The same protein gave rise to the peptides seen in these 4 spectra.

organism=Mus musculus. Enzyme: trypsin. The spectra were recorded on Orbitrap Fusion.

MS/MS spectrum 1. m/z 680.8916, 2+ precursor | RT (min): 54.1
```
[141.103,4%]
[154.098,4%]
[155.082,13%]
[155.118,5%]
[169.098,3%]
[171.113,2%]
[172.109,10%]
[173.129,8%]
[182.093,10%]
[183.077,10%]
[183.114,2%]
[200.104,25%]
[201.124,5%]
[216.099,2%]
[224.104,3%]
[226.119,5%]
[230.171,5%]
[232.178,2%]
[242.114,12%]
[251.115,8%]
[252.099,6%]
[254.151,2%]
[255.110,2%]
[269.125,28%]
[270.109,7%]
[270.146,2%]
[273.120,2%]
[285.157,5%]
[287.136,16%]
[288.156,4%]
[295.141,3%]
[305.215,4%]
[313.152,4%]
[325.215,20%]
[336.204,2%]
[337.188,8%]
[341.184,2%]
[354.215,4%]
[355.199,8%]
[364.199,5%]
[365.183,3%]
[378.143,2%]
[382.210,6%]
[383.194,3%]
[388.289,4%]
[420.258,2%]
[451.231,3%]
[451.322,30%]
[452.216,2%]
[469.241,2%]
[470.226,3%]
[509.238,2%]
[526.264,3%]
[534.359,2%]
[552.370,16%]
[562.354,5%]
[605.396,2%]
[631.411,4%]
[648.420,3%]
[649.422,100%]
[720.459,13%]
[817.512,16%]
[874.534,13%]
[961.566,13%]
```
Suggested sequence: QASISGPAPTK(tmtpro) 99%
Peak identities: 451.322 -> y(1); 552.370 -> y(2); 649.422 -> y(3); 720.459 -> y(4); 817.512 -> y(5); 874.534 -> y(6); 961.566 -> y(7); 200.104 -> b(2); 287.136 -> b(3); 534.359 -> y(2)-H2O; 631.411 -> y(3)-H2O; 182.093 -> b(2)-H2O; 183.077 -> b(2)-NH3; 269.125 -> b(3)-H2O; 270.109 -> b(3)-NH3; 382.210 -> b(4)-H2O; 383.194 -> b(4)-NH3; 469.241 -> b(5)-H2O; 470.226 -> b(5)-NH3; 526.264 -> b(6)-H2O; 172.109 -> a(2); 141.103 -> int PA-CO; 155.082 -> int GP; 169.098 -> int PA; 173.129 -> int SI-CO; 183.114 -> int SI-H2O; 201.124 -> int SI; 224.104 -> int SGP-H2O; 226.119 -> int GPA; 242.114 -> int SGP; 270.146 -> int APT; 288.156 -> int SIS; 313.152 -> int SGPA; 355.199 -> int ISGP; 305.215 -> whole tag

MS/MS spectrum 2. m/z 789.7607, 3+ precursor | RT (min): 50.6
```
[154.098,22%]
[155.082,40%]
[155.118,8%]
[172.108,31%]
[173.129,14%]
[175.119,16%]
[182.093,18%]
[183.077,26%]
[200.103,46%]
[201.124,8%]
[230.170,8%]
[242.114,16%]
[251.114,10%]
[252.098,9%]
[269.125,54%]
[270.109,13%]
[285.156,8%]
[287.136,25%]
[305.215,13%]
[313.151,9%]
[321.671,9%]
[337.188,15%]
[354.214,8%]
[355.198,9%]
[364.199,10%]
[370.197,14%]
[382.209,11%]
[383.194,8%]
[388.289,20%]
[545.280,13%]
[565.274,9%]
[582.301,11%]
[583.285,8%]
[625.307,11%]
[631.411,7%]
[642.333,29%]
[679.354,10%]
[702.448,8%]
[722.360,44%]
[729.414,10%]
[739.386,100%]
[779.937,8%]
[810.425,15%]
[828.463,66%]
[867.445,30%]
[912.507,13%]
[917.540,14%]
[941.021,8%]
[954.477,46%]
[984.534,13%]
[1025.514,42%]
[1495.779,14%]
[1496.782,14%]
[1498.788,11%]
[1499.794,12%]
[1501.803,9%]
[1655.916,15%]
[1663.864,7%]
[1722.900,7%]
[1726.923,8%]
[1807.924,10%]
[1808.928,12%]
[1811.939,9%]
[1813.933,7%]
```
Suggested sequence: QASISGPAPTK(tmtpro)ASGAPPGGQQR 99%
Peak identities: 175.119 -> y(1); 545.280 -> y(5); 642.333 -> y(6); 321.671 -> y(6)++; 739.386 -> y(7); 370.197 -> y(7)++; 810.425 -> y(8); 867.445 -> y(9); 954.477 -> y(10); 1025.514 -> y(11); 729.414 -> y(12)++; 779.937 -> y(13)++; 1655.916 -> y(14); 828.463 -> y(14)++; 912.507 -> y(16)++; 941.021 -> y(17)++; 984.534 -> y(18)++; 200.103 -> b(2); 287.136 -> b(3); 625.307 -> y(6)-NH3; 722.360 -> y(7)-NH3; 182.093 -> b(2)-H2O; 183.077 -> b(2)-NH3; 269.125 -> b(3)-H2O; 270.109 -> b(3)-NH3; 382.209 -> b(4)-H2O; 383.194 -> b(4)-NH3; 172.108 -> a(2); 155.082 -> int GP; 173.129 -> int SI-CO; 201.124 -> int SI; 242.114 -> int SGP; 313.151 -> int SGPA; 355.198 -> int ISGP; 565.274 -> int PPGGQQ; 631.411 -> int PTK(tmtpro); 702.448 -> int APTK(tmtpro); 305.215 -> whole tag

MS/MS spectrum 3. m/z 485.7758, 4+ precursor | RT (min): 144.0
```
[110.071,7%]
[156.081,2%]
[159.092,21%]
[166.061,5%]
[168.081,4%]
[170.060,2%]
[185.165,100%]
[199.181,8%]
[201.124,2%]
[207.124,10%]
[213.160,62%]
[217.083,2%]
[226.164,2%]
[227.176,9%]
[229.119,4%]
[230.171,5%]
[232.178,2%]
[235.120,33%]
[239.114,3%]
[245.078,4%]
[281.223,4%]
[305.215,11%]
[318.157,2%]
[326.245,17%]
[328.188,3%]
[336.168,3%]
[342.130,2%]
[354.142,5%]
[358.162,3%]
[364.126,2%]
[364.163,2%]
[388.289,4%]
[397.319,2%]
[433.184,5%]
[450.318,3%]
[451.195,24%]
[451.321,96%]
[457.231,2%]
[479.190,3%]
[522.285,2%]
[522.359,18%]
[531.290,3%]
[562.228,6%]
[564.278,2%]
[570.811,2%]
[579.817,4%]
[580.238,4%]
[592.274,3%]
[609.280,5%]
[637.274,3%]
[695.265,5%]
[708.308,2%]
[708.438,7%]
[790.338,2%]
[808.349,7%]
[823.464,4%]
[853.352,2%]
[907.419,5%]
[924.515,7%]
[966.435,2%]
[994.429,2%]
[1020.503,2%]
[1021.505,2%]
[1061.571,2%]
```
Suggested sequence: VLLVIDEPHTDWAK(tmtpro) 99%
Peak identities: 451.321 -> y(1); 226.164 -> y(1)++; 522.359 -> y(2); 708.438 -> y(3); 823.464 -> y(4); 924.515 -> y(5); 1061.571 -> y(6); 531.290 -> y(6)++; 579.817 -> y(7)++; 213.160 -> b(2); 326.245 -> b(3); 522.285 -> y(6)-H2O++; 570.811 -> y(7)-H2O++; 185.165 -> a(2); 199.181 -> int LL-CO; 201.124 -> int ID-CO; 207.124 -> int PH-CO; 217.083 -> int TD; 227.176 -> int LL; 229.119 -> int ID; 235.120 -> int PH; 239.114 -> int HT; 245.078 -> int DE; 318.157 -> int PHT-H2O; 328.188 -> int VID; 336.168 -> int PHT; 342.130 -> int DEP; 354.142 -> int HTD; 358.162 -> int IDE; 364.163 -> int EPH; 451.195 -> int PHTD; 457.231 -> int VIDE; 479.190 -> int DEPH; 637.274 -> int PHTDW; 708.308 -> int PHTDWA; 110.071 -> Imm-H; 159.092 -> Imm-W; 305.215 -> whole tag

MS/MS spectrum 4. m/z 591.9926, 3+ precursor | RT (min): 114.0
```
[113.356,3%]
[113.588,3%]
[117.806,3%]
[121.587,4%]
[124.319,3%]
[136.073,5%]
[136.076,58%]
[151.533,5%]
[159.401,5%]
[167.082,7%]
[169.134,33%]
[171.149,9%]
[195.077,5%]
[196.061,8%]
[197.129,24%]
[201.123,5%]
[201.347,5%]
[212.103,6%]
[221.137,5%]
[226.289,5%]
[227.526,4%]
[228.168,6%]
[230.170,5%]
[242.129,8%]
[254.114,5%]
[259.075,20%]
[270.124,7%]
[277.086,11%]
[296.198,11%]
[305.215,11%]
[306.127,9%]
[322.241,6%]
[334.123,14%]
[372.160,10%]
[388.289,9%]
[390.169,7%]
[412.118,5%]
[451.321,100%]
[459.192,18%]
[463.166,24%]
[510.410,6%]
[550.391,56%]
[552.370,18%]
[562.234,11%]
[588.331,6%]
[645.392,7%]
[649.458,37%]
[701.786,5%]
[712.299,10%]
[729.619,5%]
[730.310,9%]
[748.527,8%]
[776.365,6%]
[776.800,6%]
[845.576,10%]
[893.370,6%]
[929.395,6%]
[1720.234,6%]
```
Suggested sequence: EM(ox)LSSTTYPVVVK(tmtpro) 99%
Peak identities: 451.321 -> y(1); 550.391 -> y(2); 649.458 -> y(3); 748.527 -> y(4); 845.576 -> y(5); 277.086 -> b(2); 390.169 -> b(3); 929.395 -> b(8); 259.075 -> b(2)-H2O; 372.160 -> b(3)-H2O; 459.192 -> b(4)-H2O; 169.134 -> int PV-CO; 197.129 -> int PV; 201.123 -> int LS; 296.198 -> int PVV; 136.076 -> Imm-Y; 305.215 -> whole tag

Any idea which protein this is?
Synapsin-1 (Syn1, O88935).

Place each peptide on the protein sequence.
VLLVIDEPHTDWAK (115-128), EMLSSTTYPVVVK (257-269), QASISGPAPTK (566-576), QASISGPAPTKASGAPPGGQQR (566-587).

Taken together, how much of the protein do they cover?
49 of 706 residues; coverage 7%.